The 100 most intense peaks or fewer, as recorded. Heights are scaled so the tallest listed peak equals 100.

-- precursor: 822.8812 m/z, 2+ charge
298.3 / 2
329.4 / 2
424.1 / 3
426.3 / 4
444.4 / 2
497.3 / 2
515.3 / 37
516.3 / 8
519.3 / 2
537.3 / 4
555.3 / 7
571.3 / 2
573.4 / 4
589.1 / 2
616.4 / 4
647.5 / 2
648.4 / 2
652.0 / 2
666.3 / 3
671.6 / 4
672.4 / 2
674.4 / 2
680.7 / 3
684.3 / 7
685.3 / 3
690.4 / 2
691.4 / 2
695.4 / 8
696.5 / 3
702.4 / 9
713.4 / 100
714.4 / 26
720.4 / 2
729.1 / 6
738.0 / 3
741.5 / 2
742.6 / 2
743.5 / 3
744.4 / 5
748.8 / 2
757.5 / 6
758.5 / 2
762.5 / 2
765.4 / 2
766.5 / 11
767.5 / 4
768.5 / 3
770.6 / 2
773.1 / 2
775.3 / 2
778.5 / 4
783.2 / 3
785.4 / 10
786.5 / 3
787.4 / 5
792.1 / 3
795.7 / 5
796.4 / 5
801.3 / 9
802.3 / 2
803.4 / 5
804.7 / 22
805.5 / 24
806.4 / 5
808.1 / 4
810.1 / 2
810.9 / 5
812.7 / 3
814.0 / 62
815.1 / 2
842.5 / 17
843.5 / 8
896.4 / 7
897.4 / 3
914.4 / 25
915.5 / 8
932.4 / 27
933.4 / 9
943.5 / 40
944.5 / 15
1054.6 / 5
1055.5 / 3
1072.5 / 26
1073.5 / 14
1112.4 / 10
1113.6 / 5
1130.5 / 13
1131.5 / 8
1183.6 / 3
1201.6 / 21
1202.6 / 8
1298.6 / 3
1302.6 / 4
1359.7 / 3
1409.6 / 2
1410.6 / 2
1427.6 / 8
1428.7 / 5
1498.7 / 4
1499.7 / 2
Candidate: IGDGTEETEPTPAEAK - 99%
PTMs: none | Calculated monoisotopic mass: 1643.7526 Da | Mass error: -2.9 ppm | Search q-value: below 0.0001 | Observed mass: 1643.748 Da
Assigned peaks:
b5-18 426.3
y5-18 497.3
y5 515.3
y5 iso1 516.3
b6-18 555.3
b6 573.4
y6 616.4
a7 674.4
b7-18 684.3
y7-18 695.4
y7-18 iso1 696.5
b7 702.4
y7 713.4
y7 iso1 714.4
y15^2 766.5
b8-18 785.4
b8-18 iso1 786.5
b8 803.4
p-18^2 814.0
y8 842.5
y8 iso1 843.5
b9-18 914.4
b9-18 iso1 915.5
b9 932.4
b9 iso1 933.4
y9 943.5
y9 iso1 944.5
y10-18 1054.6
y10 1072.5
y10 iso1 1073.5
b11-18 1112.4
b11-18 iso1 1113.6
b11 1130.5
b11 iso1 1131.5
y11-18 1183.6
y11 1201.6
y11 iso1 1202.6
b13 1298.6
y12 1302.6
y13 1359.7
b14-18 1409.6
b14-18 iso1 1410.6
b14 1427.6
b14 iso1 1428.7
b15 1498.7
b15 iso1 1499.7

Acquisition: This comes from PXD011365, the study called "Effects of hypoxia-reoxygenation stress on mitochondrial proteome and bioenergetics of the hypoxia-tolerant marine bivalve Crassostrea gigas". Organism: Magallana gigas. Conditions of this sample: material: gill mitochondria; extract: phosphoprotein-enriched mitochondrial proteins. The proteins were cleaved with trypsin. The fragment scans are low resolution (about ±0.5 m/z).